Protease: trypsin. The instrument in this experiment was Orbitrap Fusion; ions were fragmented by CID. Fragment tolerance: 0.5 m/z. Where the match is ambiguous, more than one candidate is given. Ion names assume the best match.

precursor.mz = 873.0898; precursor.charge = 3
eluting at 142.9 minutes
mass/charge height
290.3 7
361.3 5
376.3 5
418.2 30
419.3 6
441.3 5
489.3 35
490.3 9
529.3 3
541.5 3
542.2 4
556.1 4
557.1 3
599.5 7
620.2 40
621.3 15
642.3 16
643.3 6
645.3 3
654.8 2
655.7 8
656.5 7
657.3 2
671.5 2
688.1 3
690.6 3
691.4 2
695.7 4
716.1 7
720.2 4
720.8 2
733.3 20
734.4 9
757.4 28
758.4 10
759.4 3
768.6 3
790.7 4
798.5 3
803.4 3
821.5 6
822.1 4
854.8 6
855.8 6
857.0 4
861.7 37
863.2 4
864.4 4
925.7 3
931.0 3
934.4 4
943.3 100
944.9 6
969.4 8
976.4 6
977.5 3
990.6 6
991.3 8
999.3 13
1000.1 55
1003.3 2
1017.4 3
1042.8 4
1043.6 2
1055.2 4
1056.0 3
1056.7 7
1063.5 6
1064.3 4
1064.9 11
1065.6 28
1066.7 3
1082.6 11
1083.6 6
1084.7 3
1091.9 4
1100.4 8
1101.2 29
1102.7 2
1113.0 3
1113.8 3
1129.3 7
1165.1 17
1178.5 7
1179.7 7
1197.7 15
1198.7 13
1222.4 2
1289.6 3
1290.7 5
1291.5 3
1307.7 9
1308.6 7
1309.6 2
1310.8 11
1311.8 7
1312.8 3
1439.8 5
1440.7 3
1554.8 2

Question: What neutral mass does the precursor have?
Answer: 2616.248 Da, obtained as 3 × (m/z − 1.00728).

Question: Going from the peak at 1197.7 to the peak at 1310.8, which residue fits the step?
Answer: Between the peaks lies a gap of 113.1, matching leucine or isoleucine (L/I), for which the residue mass is 113.1.

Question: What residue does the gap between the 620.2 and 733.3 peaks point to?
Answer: The peaks are 113.1 apart, matching leucine or isoleucine (L/I) with residue mass 113.1.

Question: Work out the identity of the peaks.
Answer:
y(4): 418.2
y(5) +A: 489.3
y(6) +M: 620.2
y(7) +I: 733.3
y(9) +NE: 976.4
y(10) +S: 1063.5
y(11) +D: 1178.5
y(12) +E: 1307.7
y(17)^2: 931.0
b(3) +(tmt)-GLE: 529.3
b(4) +I: 642.3
b(5) +D: 757.4
b(8) +PDL: 1082.6
b(9) +D: 1197.7
b(10) +I: 1310.8
b(11) +E: 1439.8
b(12) +D: 1554.8
b(13)^2 +S: 821.5
b(15)^2 +NE: 943.3
b(16)^2 +I: 999.3
b(17)^2 +M: 1064.9
b(18)^2 or y(20)-18^2: 1100.4
y(4) M+1: 419.3
y(5) M+1: 490.3
y(6) M+1: 621.3
b(4) M+1: 643.3
y(7) M+1: 734.4
b(5) M+1: 758.4
y(9) M+1: 977.5
b(8) M+1: 1083.6
b(9) M+1: 1198.7
y(12) M+1: 1308.6
b(10) M+1: 1311.8
b(11) M+1: 1440.7

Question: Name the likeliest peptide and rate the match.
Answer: (tmt)-GLEIDPDLDIEDSNEIMAGADR (firm)